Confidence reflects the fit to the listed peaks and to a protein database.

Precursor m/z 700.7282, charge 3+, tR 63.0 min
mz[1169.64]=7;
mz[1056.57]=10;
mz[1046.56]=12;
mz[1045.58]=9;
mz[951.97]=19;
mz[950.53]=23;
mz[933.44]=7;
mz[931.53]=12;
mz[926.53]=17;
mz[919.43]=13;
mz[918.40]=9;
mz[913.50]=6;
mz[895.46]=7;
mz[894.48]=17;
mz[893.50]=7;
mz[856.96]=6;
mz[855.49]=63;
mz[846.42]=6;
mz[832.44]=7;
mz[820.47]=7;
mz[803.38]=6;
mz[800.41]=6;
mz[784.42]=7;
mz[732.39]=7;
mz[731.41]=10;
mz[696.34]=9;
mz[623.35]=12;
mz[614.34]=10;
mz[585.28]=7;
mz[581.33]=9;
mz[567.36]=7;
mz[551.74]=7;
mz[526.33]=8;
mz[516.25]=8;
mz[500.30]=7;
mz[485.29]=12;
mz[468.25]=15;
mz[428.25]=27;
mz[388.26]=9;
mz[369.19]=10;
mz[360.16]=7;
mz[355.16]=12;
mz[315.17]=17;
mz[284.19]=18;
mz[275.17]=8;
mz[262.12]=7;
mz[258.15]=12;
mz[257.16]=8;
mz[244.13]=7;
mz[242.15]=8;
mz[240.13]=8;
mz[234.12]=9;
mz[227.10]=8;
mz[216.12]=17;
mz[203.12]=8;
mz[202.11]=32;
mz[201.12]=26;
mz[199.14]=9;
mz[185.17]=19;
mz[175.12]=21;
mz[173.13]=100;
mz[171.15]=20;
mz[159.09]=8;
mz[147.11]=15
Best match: SINFEKLVDKAPE[+14.0157]QVIQK
How sure: very high
Could also be: none in contention
Mods: methylation on E13
Chemical formula: C95H158N24O29
Calculated monoisotopic mass: 2099.1627 Da
Error: +0.1 ppm
Intensity explained: 53%
Backbone bonds with an ion: 10 of 17
Measured neutral mass: 2099.163 Da
Peak assignments:
147.11  y1
173.13  a2
201.12  b2
234.12  internal-NF-CO
242.15  internal-IQ
244.13  internal-DK
257.16  y2-H2O
258.15  y2-NH3
262.12  internal-NF
275.17  y2
315.17  b3
388.26  y3
428.25  y7^2
468.25  internal-PE[+14.0157]QV
581.33  internal-PE[+14.0157]QVI
614.34  b11-H2O^2
623.35  b11^2
832.44  b7
855.49  y7
856.96  b15^2
893.50  y15^2
913.50  b16^2
926.53  y8
931.53  b8
950.53  y16^2
1046.56  b9
1169.64  y10

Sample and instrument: The digest was prepared with trypsin. The peptide ions were fragmented by HCD; the mass spectrometer was Q Exactive HF-X.